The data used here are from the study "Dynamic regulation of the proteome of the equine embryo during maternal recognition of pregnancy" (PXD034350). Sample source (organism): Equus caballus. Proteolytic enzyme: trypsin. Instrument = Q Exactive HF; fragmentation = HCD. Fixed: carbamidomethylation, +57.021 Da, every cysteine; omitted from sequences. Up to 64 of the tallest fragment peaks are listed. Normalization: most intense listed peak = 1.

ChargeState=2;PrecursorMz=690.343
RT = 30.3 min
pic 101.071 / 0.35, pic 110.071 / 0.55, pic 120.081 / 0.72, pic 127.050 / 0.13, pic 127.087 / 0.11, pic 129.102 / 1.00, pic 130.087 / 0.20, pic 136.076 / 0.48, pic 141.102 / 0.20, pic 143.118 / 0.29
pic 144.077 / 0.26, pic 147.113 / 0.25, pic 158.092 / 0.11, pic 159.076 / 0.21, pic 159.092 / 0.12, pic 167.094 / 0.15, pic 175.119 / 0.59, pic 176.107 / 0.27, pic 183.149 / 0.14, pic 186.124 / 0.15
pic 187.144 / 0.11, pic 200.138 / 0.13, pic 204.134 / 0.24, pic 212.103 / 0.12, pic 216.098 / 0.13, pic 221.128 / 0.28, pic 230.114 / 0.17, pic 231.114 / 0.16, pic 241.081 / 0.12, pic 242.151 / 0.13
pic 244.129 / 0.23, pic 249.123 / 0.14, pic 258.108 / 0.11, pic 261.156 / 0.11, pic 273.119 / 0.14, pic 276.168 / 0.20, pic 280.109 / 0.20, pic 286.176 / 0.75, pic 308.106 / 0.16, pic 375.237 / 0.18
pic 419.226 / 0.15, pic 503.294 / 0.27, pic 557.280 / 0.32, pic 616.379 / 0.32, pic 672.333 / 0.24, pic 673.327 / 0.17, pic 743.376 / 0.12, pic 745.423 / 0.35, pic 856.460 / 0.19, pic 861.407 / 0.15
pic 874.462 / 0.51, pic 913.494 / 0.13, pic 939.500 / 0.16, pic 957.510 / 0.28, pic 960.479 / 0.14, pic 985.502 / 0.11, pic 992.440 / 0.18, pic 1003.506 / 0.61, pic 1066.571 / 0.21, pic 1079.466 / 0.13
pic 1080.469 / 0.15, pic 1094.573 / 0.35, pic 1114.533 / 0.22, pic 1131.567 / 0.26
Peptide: FTQEEELQVTR
Estimated confidence: 99%
Calculated mass: 1378.6729 Da | Protein: Proline dehydrogenase (PRODH, H9H021) | Organism: Equus caballus | Observed mass: 1378.671 Da | Residues the ladder does not order: F1-T2
Matched peaks:
pic 101.071 / 0.35 imm Q, pic 110.071 / 0.55 ?, pic 120.081 / 0.72 imm F, pic 127.050 / 0.13 ?, pic 127.087 / 0.11 ?, pic 129.102 / 1.00 ?, pic 130.087 / 0.20 ?, pic 136.076 / 0.48 ?, pic 141.102 / 0.20 ?, pic 143.118 / 0.29 ?
pic 144.077 / 0.26 ?, pic 147.113 / 0.25 ?, pic 158.092 / 0.11 y1-NH3, pic 159.076 / 0.21 ?, pic 159.092 / 0.12 ?, pic 167.094 / 0.15 ?, pic 175.119 / 0.59 y1, pic 176.107 / 0.27 ?, pic 183.149 / 0.14 ?, pic 186.124 / 0.15 ?
pic 187.144 / 0.11 ?, pic 200.138 / 0.13 ?, pic 204.134 / 0.24 ?, pic 212.103 / 0.12 ?, pic 216.098 / 0.13 ?, pic 221.128 / 0.28 a2, pic 230.114 / 0.17 ?, pic 231.114 / 0.16 b2-H2O, pic 241.081 / 0.12 ?, pic 242.151 / 0.13 ?
pic 244.129 / 0.23 ?, pic 249.123 / 0.14 b2, pic 258.108 / 0.11 ?, pic 261.156 / 0.11 ?, pic 273.119 / 0.14 ?, pic 276.168 / 0.20 y2, pic 280.109 / 0.20 ?, pic 286.176 / 0.75 ?, pic 308.106 / 0.16 ?, pic 375.237 / 0.18 y3
pic 419.226 / 0.15 ?, pic 503.294 / 0.27 y4, pic 557.280 / 0.32 y9-H2O(2+), pic 616.379 / 0.32 y5, pic 672.333 / 0.24 ?, pic 673.327 / 0.17 ?, pic 743.376 / 0.12 ?, pic 745.423 / 0.35 y6, pic 856.460 / 0.19 y7-H2O, pic 861.407 / 0.15 ?
pic 874.462 / 0.51 y7, pic 913.494 / 0.13 ?, pic 939.500 / 0.16 ?, pic 957.510 / 0.28 ?, pic 960.479 / 0.14 ?, pic 985.502 / 0.11 y8-H2O, pic 992.440 / 0.18 ?, pic 1003.506 / 0.61 y8, pic 1066.571 / 0.21 ?, pic 1079.466 / 0.13 ?
pic 1080.469 / 0.15 ?, pic 1094.573 / 0.35 ?, pic 1114.533 / 0.22 y9-NH3, pic 1131.567 / 0.26 y9